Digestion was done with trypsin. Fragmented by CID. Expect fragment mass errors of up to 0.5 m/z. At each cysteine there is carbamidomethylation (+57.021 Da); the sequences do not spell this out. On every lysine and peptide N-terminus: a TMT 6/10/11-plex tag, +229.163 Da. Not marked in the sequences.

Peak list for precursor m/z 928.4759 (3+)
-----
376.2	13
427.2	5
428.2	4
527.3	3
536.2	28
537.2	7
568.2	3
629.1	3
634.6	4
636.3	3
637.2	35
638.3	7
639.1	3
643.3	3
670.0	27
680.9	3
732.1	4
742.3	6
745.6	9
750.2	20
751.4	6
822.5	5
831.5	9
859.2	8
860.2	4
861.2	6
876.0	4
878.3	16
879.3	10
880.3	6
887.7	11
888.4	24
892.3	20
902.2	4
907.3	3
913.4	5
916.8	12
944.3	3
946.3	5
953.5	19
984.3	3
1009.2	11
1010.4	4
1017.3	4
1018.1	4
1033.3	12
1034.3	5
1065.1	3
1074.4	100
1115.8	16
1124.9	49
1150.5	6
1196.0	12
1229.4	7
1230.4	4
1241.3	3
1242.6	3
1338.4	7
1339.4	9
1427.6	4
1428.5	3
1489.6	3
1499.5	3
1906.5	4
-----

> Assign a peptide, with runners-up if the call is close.
1. PQISGFSSPVMEGDLMQLTCK 0.99

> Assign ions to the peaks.
ion	m/z
y1	376.2
a2	427.2
y2	536.2
y2 13C	537.2
b3	568.2
y3	637.2
y3 13C	638.3
b11(2+)	680.9
b12(2+)	745.6
y4	750.2
b14-H2O(2+)	822.5
b14(2+)	831.5
b6	859.2
b6 13C	860.2
y13(2+)	876.0
y5	878.3
y5 13C	879.3
b15(2+)	888.4
b16-H2O(2+)	944.3
b7	946.3
b16(2+)	953.5
y6	1009.2
y6 13C	1010.4
b17(2+)	1017.3
b8	1033.3
b8 13C	1034.3
b18(2+)	1074.4
b19-H2O(2+) or b19-NH3(2+)	1115.8
b19(2+)	1124.9
b20-H2O(2+) or b20-NH3(2+)	1196.0
b12	1489.6

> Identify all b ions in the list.
b3, b6, b7, b8, b11, b12, b14, b15, b16, b17, b18 and b19.

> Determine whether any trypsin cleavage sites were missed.
Zero missed sites.

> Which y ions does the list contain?
y1, y2, y3, y4, y5, y6 and y13.

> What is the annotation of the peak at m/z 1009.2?
The ion y6 accounts for m/z 1009.2: the last 6 residues (MQLTCK), charge 1+.